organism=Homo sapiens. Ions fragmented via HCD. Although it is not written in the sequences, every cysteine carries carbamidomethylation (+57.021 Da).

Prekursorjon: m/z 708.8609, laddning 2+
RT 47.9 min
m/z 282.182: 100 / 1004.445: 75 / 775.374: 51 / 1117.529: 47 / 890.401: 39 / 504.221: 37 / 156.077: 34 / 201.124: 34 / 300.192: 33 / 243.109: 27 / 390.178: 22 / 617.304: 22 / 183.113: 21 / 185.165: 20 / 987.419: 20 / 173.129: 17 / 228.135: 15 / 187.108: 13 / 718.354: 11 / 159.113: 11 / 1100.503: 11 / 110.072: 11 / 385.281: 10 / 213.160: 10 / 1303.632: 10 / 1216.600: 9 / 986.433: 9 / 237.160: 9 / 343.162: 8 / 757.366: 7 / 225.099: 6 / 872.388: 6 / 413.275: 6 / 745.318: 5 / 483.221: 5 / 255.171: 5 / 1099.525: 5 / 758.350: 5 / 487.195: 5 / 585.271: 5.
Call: ISVLNDGTLNFSH
Confidence: very strong
Other contenders: none found
Chemical formula: C62H97N17O21 | Monoisotopic mass: 1415.7045 Da | Measured neutral mass: 1415.707 Da
Peaks accounted for:
m/z 282.182: 100 [b3-H2O] / 1004.445: 75 [y9] / 775.374: 51 [y7] / 1117.529: 47 [y10] / 890.401: 39 [y8] / 504.221: 37 [y4] / 156.077: 34 [y1] / 201.124: 34 [b2] / 300.192: 33 [b3] / 243.109: 27 [y2] / 390.178: 22 [y3] / 617.304: 22 [y5] / 183.113: 21 [b2-H2O] / 185.165: 20 [internal-VL-CO] / 987.419: 20 [y9-NH3] / 173.129: 17 [a2] / 228.135: 15 [internal-LN] / 187.108: 13 [internal-SV] / 718.354: 11 [y6] / 159.113: 11 [internal-SV-CO] / 1100.503: 11 [y10-NH3] / 110.072: 11 [imm. H] / 385.281: 10 [a4] / 213.160: 10 [internal-VL] / 1303.632: 10 [y12] / 1216.600: 9 [y11] / 986.433: 9 [y9-H2O] / 237.160: 9 [none] / 343.162: 8 [internal-LND] / 757.366: 7 [y7-H2O] / 225.099: 6 [y2-H2O] / 872.388: 6 [y8-H2O] / 413.275: 6 [b4] / 745.318: 5 [none] / 483.221: 5 [none] / 255.171: 5 [none] / 1099.525: 5 [y10-H2O] / 758.350: 5 [y7-NH3] / 487.195: 5 [y4-NH3] / 585.271: 5 [none].